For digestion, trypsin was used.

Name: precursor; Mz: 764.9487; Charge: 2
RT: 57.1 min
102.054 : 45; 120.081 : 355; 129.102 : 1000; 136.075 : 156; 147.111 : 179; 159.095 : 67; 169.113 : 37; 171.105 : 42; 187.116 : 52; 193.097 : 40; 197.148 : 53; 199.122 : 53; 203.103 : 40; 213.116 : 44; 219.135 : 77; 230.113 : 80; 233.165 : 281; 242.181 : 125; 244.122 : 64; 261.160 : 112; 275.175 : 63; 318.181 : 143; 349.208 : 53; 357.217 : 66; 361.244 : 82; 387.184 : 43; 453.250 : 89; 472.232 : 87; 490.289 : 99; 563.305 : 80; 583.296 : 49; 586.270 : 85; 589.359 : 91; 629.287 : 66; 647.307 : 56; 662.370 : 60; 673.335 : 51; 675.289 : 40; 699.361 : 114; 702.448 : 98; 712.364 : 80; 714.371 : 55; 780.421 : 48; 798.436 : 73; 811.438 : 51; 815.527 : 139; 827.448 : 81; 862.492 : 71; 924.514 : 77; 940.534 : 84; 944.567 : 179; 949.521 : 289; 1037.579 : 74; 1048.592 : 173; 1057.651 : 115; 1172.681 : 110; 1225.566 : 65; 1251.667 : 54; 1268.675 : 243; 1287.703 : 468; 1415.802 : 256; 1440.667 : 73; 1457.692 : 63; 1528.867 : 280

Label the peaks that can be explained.
102.054 imm. E, 129.102 y(1)-H2O, 147.111 y(1), 357.217 b(3), 361.244 y(3), 472.232 b(4), 490.289 y(4), 589.359 y(5), 702.448 y(6), 714.371 b(6), 815.527 y(7), 827.448 b(7), 940.534 b(8), 944.567 y(8), 1057.651 y(9), 1172.681 y(10), 1251.667 b(11)-H2O, 1287.703 y(11), 1415.802 y(12)

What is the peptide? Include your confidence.
LKDDLELLVETIK
Match confidence: 99%
Lower-ranked matches: none found
Apparently also in the isolation window: FLGYVSSLVDVTTK [z=2] - 261.160 b(2), 318.181 b(3), 349.208 y(3), 563.305 y(5), 662.370 y(6), 862.492 y(8), 949.521 y(9), 1048.592 y(10), 1268.675 y(12)